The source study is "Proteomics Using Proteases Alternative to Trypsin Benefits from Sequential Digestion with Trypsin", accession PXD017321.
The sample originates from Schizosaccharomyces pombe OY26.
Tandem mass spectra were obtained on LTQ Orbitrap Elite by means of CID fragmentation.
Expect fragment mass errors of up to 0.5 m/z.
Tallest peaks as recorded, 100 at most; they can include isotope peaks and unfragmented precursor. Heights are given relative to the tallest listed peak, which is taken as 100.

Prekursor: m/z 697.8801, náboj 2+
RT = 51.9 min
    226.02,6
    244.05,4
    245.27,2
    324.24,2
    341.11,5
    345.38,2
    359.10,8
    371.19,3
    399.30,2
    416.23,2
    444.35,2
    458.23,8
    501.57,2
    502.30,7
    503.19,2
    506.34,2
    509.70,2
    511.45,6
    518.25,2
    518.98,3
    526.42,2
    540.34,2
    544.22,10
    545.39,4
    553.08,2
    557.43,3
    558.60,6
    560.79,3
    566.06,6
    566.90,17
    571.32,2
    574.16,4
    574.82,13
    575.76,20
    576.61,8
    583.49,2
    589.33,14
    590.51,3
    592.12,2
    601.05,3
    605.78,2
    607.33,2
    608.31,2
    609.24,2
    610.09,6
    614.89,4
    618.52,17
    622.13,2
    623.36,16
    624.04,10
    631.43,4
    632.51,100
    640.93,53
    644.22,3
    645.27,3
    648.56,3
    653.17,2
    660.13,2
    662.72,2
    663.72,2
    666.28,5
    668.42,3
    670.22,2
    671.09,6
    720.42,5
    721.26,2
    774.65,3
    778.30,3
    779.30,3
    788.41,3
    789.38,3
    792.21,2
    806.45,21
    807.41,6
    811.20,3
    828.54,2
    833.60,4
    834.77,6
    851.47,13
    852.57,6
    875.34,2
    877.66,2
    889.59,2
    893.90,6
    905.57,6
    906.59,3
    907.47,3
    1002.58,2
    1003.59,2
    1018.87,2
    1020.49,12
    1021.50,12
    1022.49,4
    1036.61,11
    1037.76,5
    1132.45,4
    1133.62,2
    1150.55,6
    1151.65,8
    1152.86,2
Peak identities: y4 at 502.30; y5 +S at 589.33; y7 +YV at 851.47; y9 +GK at 1036.61; y10 +D at 1151.65; b2 +DK at 244.05; b3 +D at 359.10; b4 +G at 416.23; b5 +K at 544.22; b7 +YV at 806.45; b10 +SKE at 1150.55; b10++ at 575.76; b11++ +L at 632.51; y5-H2O at 571.32; b2-H2O at 226.02; b3-H2O at 341.11; b7-H2O at 788.41; b7-NH3 at 789.38; b8-H2O at 875.34; b10-H2O at 1132.45; b10-H2O++ at 566.90; b11-H2O++ at 623.36; y4 M+1 at 503.19; b5 M+1 at 545.39; y5 M+1 at 590.51; b7 M+1 at 807.41; y7 M+1 at 852.57; y9 M+1 at 1037.76
What it could be:
1. DKDGKYVSKELI (very strong, 99%)
Formula: C62H103N15O21 | Theoretical neutral mass: 1393.7453 Da | Error: +0.3 ppm | Bonds covered: 8 of 11 | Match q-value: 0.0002 | Source protein: Phosphoglycerate mutase (gpm1, P36623) | Protein positions: 198-209 | Protein's organism: Schizosaccharomyces pombe | Neutral mass: 1393.746 Da | Stretches of unproven order: D1-K2, Y6-V7, K9-E10